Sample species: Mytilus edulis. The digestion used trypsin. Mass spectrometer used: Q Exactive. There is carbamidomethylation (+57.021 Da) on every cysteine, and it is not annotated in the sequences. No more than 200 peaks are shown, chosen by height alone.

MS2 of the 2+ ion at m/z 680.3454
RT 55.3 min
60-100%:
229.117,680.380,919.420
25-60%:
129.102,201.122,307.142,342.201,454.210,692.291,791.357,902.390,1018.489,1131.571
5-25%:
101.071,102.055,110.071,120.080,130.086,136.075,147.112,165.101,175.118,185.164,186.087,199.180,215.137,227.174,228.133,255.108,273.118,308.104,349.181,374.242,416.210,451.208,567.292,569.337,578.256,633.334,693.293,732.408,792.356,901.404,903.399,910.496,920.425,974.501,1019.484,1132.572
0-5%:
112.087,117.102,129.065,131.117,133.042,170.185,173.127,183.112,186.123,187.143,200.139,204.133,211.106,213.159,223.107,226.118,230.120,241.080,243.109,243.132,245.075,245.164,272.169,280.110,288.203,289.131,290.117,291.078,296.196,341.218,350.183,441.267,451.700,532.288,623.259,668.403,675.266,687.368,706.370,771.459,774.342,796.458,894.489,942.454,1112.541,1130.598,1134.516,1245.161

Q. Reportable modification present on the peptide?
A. No, there is none to report.

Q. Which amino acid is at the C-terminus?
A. Arginine (R)

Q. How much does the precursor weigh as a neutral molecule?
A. 1358.676 Da, where the mass equals 2 times (m/z − 1.00728).

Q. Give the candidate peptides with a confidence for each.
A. VELVQVNNDSSR (0.99)

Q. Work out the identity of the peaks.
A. immonium Q at 101.071 | immonium E at 102.055 | immonium R-NH3 at 112.087 | y1+ at 175.118 | int(LV-CO) at 185.164 | int(VQ-CO) at 200.139 | a2+ at 201.122 | b2-H2O+ at 211.106 | int(LV) at 213.159 | int(EL-CO) at 215.137 | int(VQ) at 228.133 | b2+ at 229.117 | b2+ isotope at 230.120 | int(EL) at 243.132 | int(LVQ) at 341.218 | b3+ at 342.201 | y3+ at 349.181 | y3+ isotope at 350.183 | b4+ at 441.267 | y8-H2O++ at 451.208 | y8-NH3++ at 451.700 | b5+ at 569.337 | y5+ at 578.256 | b6+ at 668.403 | y6-NH3+ at 675.266 | y6+ at 692.291 | y6+ isotope at 693.293 | y7-NH3+ at 774.342 | y7+ at 791.357 | y7+ isotope at 792.356 | y8-H2O+ at 901.404 | y8-NH3+ at 902.390 | y8-NH3+ isotope at 903.399 | y8+ at 919.420 | y8+ isotope at 920.425 | y9+ at 1018.489 | y9+ isotope at 1019.484 | y10+ at 1131.571 | y10+ isotope at 1132.572